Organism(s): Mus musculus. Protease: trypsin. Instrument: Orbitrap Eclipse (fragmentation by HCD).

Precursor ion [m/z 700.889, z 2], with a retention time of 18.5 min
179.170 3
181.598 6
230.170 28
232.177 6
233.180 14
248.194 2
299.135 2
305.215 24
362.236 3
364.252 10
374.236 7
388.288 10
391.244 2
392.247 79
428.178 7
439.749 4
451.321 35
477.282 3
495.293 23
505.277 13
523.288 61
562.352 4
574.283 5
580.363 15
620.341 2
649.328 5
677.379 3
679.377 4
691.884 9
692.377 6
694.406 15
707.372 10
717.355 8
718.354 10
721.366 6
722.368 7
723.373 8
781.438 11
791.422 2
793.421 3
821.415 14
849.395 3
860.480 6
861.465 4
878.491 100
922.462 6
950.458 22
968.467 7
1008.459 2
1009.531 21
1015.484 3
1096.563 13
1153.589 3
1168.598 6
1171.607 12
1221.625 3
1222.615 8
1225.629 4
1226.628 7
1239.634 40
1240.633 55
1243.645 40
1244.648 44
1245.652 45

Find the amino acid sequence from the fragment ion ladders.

In neutral form, the 2+ precursor at m/z 700.889 has a mass of 1399.763 Da.

The y series is read from the C-terminus and starts from water plus a proton (19.018):
y1 451.321: +432.303 = K(+304.21)
y2 580.363: +129.042 = E
y3 694.406: +114.043 = N
y4 781.438: +87.032 = S
y5 878.491: +97.053 = P
y6 1009.531: +131.040 = M
Whole peptide (MH+) minus the last y ion: 391.24 = S with the terminal +304.21

Start at 1.007 (a proton) and follow the b series from the N-terminus:
b1 392.247: +391.240 = S with the terminal +304.21
b2 523.288: +131.041 = M
b3 620.341: +97.053 = P
b4 707.372: +87.031 = S
b5 821.415: +114.043 = N
b6 950.458: +129.043 = E
Difference between MH+ less water and the last b ion: 432.30 = K(+304.21)

Matched peptide: (+304.21)-SMPSNEK(+304.21). Calculated mass: 1399.763 Da.

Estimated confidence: 99%
Interpreted peaks: {"299.135": "PSN internal", "305.215": "cleaved tag", "364.252": "a1", "392.247": "b1", "428.178": "PSNE internal", "439.749": "y5^2", "451.321": "y1", "495.293": "a2", "523.288": "b2", "562.352": "y2-H2O", "580.363": "y2", "620.341": "b3", "677.379": "y3-NH3", "679.377": "a4", "691.884": "prec-H2O^2", "692.377": "prec-NH3^2", "694.406": "y3", "707.372": "b4", "781.438": "y4", "793.421": "a5", "821.415": "b5", "860.480": "y5-H2O", "861.465": "y5-NH3", "878.491": "y5", "922.462": "a6", "950.458": "b6", "1009.531": "y6"}